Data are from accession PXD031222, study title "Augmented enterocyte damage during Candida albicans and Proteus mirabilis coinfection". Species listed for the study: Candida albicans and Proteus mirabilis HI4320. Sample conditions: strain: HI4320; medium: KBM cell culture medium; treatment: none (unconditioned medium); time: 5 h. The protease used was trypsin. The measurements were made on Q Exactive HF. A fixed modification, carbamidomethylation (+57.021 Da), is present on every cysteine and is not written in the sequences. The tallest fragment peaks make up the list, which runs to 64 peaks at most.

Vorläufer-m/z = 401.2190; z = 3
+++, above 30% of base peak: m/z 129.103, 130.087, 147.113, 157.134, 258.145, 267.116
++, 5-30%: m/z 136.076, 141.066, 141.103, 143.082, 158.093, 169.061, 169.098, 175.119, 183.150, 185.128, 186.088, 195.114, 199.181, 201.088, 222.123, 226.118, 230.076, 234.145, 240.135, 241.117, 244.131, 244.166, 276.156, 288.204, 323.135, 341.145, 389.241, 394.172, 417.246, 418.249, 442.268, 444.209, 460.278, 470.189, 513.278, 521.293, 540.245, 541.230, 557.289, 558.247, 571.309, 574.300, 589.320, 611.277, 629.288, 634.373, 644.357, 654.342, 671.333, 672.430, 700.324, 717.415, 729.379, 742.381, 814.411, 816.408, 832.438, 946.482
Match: LAANDKEAIEK
P(correct): 0.99
Modified residues: none | Molecular formula: C51H88N14O19 | Monoisotopic mass: 1200.6350 Da | Precursor mass error: +0.1 ppm | Explained intensity: 48% | Cleavages seen: 9 of 10 | From protein: Chaperone protein DnaK (dnaK, B4F2V5) | Measured neutral mass: 1200.635 Da | Order not shown by the fragments: L1-A2
Assignments: 129.103 y1-H2O | 130.087 y1-NH3 | 258.145 y2-H2O | 157.134 a2 | 147.113 y1 | 276.156 y2 | 460.278 y4 | 589.320 y5 | 185.128 b2 | 832.438 y7 | 717.415 y6 | 571.309 y5-H2O | 389.241 y3 | 442.268 y4-H2O | 946.482 y8 | 444.209 int DKEA | 742.381 b7